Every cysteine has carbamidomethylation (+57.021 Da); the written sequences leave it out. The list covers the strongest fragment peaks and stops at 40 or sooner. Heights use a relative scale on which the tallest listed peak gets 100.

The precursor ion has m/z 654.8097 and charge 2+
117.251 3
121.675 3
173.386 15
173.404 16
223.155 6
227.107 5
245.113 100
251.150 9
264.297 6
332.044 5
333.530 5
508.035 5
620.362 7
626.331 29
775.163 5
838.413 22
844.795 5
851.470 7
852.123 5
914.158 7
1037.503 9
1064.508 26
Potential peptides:
  HIFLDPDPEPE | probable
Formula: C60H85N13O20 | Mass error: +1.1 ppm | Matched intensity: 64% | Cleavages seen: 4 of 10 | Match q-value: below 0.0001 | Protein: NAD-specific glutamate dehydrogenase (gdhB, A0A0D8FYP6) | Residues: 985-995 | Organism: Ferrimicrobium acidiphilum | Measured neutral mass: 1307.605 Da | Peptide ends: one end was not made by the enzyme | Residues the ladder does not order: H1-I2, F3-D5, P6-D7, P8-E9, P10-E11
Peak labels:
245.11 → y2
626.33 → b5
1064.51 → b9
838.41 → b7
251.15 → b2
223.16 → a2

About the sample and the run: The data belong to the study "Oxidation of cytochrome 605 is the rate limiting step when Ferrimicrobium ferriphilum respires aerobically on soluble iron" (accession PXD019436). The origin of the sample is Ferrimicrobium acidiphilum DSM 19497. Conditions of this sample: run type: fraction series; strain: DSM 19497; material: cells; fraction: basic reverse phase fraction 04. Proteins were cut into peptides with trypsin. Acquired on Orbitrap Fusion with HCD.